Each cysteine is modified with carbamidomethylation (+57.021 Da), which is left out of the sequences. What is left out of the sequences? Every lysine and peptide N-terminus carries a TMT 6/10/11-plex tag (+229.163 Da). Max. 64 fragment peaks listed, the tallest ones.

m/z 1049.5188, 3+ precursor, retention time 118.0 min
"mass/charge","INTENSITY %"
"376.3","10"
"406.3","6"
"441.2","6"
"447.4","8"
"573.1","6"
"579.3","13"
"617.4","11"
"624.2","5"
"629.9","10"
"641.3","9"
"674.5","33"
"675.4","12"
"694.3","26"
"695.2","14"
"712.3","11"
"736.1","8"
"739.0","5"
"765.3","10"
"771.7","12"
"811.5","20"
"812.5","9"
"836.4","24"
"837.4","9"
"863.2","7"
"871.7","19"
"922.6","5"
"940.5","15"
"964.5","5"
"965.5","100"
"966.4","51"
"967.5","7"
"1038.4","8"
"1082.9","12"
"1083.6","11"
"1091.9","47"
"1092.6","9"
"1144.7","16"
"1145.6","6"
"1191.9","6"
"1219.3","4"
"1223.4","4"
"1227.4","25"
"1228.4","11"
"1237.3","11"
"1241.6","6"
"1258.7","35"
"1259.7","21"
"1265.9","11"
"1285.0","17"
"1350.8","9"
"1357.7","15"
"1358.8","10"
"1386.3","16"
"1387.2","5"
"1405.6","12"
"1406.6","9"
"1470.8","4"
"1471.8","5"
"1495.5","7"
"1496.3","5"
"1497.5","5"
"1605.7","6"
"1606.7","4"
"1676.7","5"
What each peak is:
376.3,y1 +K
447.4,y2 +A
617.4,y4 +GL
674.5,y5 +G
811.5,y6 +H
406.3,y6++
940.5,y7 +E
1144.7,y9 +GF
1258.7,y10 +N
629.9,y10++
1357.7,y11 +V
1470.8,y12 +L
736.1,y12++
771.7,y13++ +A
871.7,y15++ +AE
1091.9,y19++
1191.9,y21++ +AE
1227.4,y22++ +A
579.3,b3 +FSD
694.3,b4 +D
765.3,b5 +A
836.4,b6 +A
965.5,b7 +E
1405.6,b11
1605.7,b13 +AE
1676.7,b14 +A
1237.3,b21++
1265.9,b22++ +G
1350.8,b24++ +GL
1386.3,b25++ +A
922.6,y7-H2O
1241.6,y10-NH3
1285.0,y23++ or b23-H2O++
675.4,y5 iso1
695.2,b4 iso1
812.5,y6 iso1
837.4,b6 iso1
966.4,b7 iso1
1145.6,y9 iso1
1259.7,y10 iso1
1358.8,y11 iso1
1406.6,b11 iso1
1606.7,b13 iso1
ID: FSDDAAEPNNDAEALVNGFEHGGLAK (confidence 0.99)
Formula: C131[13C]8H210N34[15N]2O47 | Calculated mass: 3145.5358 Da | Matched intensity: 83% | Bond coverage: 17 of 25 | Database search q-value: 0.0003 | Protein's organism: Homo sapiens | Neutral mass: 3145.535 Da

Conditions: The sample was sourced from Homo sapiens. Sample details: fraction: 18. Proteolysis was carried out with trypsin. Spectra were acquired by CID fragmentation; the instrument was Orbitrap Fusion Lumos. The fragment scans are low resolution (about ±0.5 m/z).